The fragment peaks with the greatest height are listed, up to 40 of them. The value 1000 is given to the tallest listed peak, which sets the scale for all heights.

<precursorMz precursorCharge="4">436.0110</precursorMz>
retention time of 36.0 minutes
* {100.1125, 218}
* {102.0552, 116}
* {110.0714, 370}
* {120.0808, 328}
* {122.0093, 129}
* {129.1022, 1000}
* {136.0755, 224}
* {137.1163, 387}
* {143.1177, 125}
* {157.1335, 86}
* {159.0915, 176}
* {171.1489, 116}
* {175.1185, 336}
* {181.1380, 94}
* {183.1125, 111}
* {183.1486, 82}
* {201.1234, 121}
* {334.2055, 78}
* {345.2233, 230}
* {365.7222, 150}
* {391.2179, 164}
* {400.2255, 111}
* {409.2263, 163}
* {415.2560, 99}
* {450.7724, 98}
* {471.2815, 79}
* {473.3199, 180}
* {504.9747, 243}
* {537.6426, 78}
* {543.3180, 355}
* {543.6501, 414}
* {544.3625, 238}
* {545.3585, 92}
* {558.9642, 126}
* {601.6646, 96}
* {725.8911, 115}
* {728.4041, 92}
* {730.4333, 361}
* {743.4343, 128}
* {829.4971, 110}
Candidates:
1) IDTRLNKAVWAKGIR: secure, 99%
Elemental formula: C78H133N25O20; Matched intensity: 40%; From protein: Large ribosomal subunit protein eL31 (RPL31, P62899); Protein positions: 64-78; Organism: Homo sapiens; Neutral mass: 1740.015 Da; Residues whose order the peaks leave open: T3-K7, G13-I14
Marked peaks:
y14 3+ 13C 543.6501
y6 730.4333
y14 3+ 543.3180
y1 175.1185
y13 3+ 504.9747
y5 544.3625
y3 345.2233
y4 473.3199
imm W 159.0915
y6 2+ 365.7222
a2 201.1234
y7 829.4971
y7 2+ 415.2560
y8 2+ 450.7724

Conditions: This sample is of Homo sapiens origin. The sample: material: cell lysate; method: SILAC, Q Exactive; silac pair: MCF-10A vs MCF-7. The protein sample was treated with trypsin for digestion. Fragmentation = HCD.